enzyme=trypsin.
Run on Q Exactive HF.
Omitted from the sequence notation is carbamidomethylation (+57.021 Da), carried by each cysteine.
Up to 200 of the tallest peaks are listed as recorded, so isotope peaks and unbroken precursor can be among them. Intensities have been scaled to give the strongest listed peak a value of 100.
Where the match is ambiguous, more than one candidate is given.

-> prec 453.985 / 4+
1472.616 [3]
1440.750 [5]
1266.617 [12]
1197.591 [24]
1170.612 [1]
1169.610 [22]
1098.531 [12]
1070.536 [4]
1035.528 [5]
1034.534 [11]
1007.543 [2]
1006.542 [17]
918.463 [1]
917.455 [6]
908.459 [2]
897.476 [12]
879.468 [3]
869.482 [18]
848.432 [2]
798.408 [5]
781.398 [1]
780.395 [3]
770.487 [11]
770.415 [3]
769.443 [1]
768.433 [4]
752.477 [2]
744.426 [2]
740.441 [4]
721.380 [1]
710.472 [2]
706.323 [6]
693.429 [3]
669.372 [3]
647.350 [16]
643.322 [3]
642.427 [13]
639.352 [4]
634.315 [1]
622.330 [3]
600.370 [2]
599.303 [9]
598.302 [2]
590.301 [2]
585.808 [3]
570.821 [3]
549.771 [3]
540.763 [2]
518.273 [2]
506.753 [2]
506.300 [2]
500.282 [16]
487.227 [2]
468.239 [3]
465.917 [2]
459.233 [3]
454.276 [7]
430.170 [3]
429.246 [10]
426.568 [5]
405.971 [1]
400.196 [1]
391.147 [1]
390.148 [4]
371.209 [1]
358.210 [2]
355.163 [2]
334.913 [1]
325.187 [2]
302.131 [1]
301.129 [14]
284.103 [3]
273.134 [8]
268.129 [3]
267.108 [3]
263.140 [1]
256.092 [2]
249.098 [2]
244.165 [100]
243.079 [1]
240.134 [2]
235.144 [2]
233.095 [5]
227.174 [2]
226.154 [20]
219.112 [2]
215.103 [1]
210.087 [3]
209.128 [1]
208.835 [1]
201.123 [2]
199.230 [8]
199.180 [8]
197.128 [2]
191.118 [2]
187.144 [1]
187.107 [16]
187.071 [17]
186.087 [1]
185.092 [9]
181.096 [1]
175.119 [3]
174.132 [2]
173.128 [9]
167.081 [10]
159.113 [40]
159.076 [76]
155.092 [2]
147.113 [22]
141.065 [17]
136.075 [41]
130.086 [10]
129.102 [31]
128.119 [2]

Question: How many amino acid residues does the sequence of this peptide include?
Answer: Residue count: 16.

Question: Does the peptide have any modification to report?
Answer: Nope.

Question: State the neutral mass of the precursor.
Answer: A neutral mass of 1811.911 Da follows from (m/z − 1.00728) × 4.

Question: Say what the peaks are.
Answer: 147.113: y1 +K, 244.165: y2 +P, 506.300: y9^2+, 570.821: y10^2+ +E, 639.352: y11^2+ +H, 426.568: y11^3+, 1440.750: y12 +Y, 770.415: y13^2+ +V, 187.071: b2 +DA, 129.102: y1-18, 130.086: y1-17, 226.154: y2-18, 256.092: b3-18, 355.163: b4-18, 159.076: a2, 325.187: int PVQ, 400.196: int VYH, 430.170: int YHE, 454.276: int TRPV, 487.227: int SVYH, 136.075: Y immonium

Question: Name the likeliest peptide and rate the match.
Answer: DASVYHETRPVQSVPK
Certainty: 0.99

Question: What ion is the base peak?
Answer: Assignment for m/z 244.165: y2, i.e. the last 2 residues (PK), charge 1+.